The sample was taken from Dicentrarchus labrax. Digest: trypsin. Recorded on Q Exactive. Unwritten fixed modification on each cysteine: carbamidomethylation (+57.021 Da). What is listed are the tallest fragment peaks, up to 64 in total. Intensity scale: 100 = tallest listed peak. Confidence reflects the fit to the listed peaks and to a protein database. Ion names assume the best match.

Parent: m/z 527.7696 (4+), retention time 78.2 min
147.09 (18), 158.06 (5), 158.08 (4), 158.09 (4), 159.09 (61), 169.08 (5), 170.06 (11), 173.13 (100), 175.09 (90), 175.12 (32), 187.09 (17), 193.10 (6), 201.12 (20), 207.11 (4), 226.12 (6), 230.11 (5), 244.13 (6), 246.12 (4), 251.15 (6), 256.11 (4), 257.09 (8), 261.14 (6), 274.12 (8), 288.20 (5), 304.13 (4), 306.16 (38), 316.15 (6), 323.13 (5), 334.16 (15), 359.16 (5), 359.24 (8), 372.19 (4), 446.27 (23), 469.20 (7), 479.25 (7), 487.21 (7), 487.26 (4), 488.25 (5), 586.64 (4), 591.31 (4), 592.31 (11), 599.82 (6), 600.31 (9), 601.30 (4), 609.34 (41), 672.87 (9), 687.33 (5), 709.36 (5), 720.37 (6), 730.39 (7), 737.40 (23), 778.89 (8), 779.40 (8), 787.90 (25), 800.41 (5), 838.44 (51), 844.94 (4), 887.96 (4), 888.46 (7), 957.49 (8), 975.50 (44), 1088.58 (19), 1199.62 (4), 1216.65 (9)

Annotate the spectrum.
y(1) at 175.12 | y(2) at 288.20 | y(3) at 359.24 | y(4) at 446.27 | y(5) at 609.34 | y(6) at 737.40 | y(7) at 838.44 | y(8) at 975.50 | y(8)^2 at 488.25 | y(9) at 1088.58 | y(10) at 1216.65 | y(11)^2 at 672.87 | y(12)^2 at 730.39 | y(12)^3 at 487.26 | y(13)^2 at 787.90 | y(15)^2 at 887.96 | y(15)^3 at 592.31 | b(2) at 334.16 | y(1)-NH3 at 158.09 | y(6)-NH3 at 720.37 | y(8)-H2O at 957.49 | y(8)-H2O^2 at 479.25 | y(10)-NH3 at 1199.62 | y(10)-H2O^2 at 599.82 | y(10)-NH3^2 at 600.31 | y(13)-H2O^2 at 778.89 | a(2) at 306.16 | int SI-CO at 173.13 | int SI at 201.12 | int TQ at 230.11 | int DK at 244.13 | int WS-CO at 246.12 | int IH at 251.15 | int WS-H2O at 256.11 | int WS at 274.12 | int SID at 316.15 | int DDK at 359.16 | int DKQ at 372.19 | int DDKQ at 487.21 | immonium W at 159.09 | y(13)-H2O^2 isotope at 779.40 | y(15)^2 isotope at 888.46

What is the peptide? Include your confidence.
FWSIDDKQIHTQYSALR
Assignment confidence: 99%
Alternative assignments: none in contention